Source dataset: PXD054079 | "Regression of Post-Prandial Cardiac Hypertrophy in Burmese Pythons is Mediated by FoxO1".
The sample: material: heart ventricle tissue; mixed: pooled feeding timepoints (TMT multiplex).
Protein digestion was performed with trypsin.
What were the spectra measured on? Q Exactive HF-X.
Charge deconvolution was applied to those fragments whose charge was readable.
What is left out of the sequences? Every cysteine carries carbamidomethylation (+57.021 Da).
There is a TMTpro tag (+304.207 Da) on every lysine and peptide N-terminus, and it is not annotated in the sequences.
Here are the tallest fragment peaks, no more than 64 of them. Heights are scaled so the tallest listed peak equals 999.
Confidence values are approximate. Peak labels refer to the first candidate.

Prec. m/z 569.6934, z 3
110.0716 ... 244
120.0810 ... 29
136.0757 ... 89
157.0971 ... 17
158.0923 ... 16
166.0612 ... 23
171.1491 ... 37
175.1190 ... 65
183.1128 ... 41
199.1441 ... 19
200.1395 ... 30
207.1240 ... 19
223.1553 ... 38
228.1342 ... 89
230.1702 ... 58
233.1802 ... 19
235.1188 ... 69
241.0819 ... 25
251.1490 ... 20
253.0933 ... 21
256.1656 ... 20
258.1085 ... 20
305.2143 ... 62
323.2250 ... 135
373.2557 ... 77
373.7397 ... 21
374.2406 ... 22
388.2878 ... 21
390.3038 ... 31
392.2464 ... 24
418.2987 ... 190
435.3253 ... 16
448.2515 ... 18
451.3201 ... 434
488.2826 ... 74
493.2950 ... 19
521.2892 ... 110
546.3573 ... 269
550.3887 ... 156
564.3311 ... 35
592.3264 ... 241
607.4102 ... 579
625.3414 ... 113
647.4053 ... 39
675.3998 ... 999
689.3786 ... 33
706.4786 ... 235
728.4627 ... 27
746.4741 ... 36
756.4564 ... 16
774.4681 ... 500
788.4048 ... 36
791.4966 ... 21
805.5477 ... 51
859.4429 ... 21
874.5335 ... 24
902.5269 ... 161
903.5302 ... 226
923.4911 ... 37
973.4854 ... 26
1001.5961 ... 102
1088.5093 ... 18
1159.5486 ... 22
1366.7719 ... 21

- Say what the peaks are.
  internal-VG = 157.10 | internal-VV-CO = 171.15 | internal-VV = 199.14 | internal-VQ-CO = 200.14 | internal-VQ = 228.13 | internal-VVG = 256.17 | internal-QE = 258.11 | intact tag = 305.21 | a1 = 390.30 | b1 = 418.30 | y1 = 451.32 | b2 = 546.36 | y2 = 550.39 | y3 = 607.41 | a3 = 647.41 | b3 = 675.40 | y4 = 706.48 | a4 = 746.47 | b4-H2O = 756.46 | b4 = 774.47 | y5 = 805.55 | a5 = 874.53 | b5 = 902.53 | b6 = 1001.60

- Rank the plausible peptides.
  1) IQEVQVVGVK | 99%

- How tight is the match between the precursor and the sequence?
  From the calculated m/z, 569.6935, an error of -0.2 ppm follows.